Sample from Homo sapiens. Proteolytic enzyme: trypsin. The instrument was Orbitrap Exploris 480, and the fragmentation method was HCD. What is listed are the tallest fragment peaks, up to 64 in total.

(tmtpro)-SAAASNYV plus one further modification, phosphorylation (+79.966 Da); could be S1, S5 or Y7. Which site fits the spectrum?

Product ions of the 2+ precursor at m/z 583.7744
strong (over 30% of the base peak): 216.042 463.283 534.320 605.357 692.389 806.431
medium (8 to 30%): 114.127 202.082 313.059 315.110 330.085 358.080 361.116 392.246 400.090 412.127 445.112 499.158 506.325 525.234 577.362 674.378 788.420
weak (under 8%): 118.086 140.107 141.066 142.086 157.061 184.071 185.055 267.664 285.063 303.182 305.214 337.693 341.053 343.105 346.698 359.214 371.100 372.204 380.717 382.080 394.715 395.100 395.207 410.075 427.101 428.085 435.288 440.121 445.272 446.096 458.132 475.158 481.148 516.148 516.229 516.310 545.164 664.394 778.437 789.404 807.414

ion(s): y2+ at 361.116, b5+ at 692.389 and b6+ at 806.431 | fits: Y7 | does not fit: S5. The evidence from b3+ at 534.320, b4+ at 605.357 and b6+ at 806.431 fits Y7 and not S1. The modification sits at Y7, so the peptide is (tmtpro)-SAAASNY(ph)V.

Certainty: 0.99
Fragment matches:
216.042 → imm Y(ph)
534.320 → b3+
605.357 → b4+
806.431 → b6+
463.283 → b2+
692.389 → b5+
674.378 → b5-H2O+
358.080 → int NY(ph)
202.082 → int SN
445.112 → int SNY(ph)
392.246 → b1+
330.085 → int NY(ph)-CO
577.362 → a4+
361.116 → y2+
788.420 → b6-H2O+
506.325 → a3+
778.437 → a6+
664.394 → a5+
435.288 → a2+
427.101 → int SNY(ph)-H2O
305.214 → intact tag
445.272 → b2-H2O+
475.158 → y3+
118.086 → y1+
184.071 → int SN-H2O
343.105 → y2-H2O+
545.164 → y4-NH3+
458.132 → y3-NH3+
516.148 → int ASNY(ph)
789.404 → b6-NH3+
516.310 → b3-H2O+